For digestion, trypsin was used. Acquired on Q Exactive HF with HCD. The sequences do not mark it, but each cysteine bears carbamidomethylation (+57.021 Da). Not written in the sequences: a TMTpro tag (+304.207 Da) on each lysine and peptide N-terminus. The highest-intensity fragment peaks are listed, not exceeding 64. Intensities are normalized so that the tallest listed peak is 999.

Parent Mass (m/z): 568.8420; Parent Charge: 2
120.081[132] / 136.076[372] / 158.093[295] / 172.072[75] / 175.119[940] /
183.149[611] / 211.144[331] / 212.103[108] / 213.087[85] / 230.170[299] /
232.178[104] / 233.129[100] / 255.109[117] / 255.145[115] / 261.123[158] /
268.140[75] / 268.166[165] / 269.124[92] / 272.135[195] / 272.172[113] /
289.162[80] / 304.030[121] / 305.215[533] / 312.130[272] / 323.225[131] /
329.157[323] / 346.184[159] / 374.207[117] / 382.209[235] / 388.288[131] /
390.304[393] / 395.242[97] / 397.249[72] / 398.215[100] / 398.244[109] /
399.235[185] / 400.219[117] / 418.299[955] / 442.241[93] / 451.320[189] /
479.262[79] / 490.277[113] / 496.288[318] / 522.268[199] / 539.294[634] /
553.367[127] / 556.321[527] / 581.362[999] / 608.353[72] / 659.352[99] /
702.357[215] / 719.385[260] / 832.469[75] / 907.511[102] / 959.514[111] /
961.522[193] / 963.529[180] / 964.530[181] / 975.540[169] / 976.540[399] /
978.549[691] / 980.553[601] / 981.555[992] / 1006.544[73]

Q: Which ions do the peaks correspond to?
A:
| m/z | ion |
|---|---|
| 175.12 | y1 |
| 289.16 | y2 |
| 346.18 | y3 |
| 556.32 | y5 |
| 719.39 | y6 |
| 418.30 | b1 |
| 581.36 | b2 |
| 158.09 | y1-NH3 |
| 272.14 | y2-NH3 |
| 329.16 | y3-NH3 |
| 442.24 | y4-NH3 |
| 539.29 | y5-NH3 |
| 702.36 | y6-NH3 |
| 390.30 | a1 |
| 553.37 | a2 |
| 172.07 | internal GN |
| 183.15 | internal PI-CO |
| 211.14 | internal PI |
| 233.13 | internal YP-CO |
| 261.12 | internal YP |
| 268.17 | internal PIG |
| 374.21 | internal YPI |
| 382.21 | internal PIGN |
| 136.08 | immonium Y |
| 305.22 | tag ion |

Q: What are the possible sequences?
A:
1. LYPIGNR, probability 0.98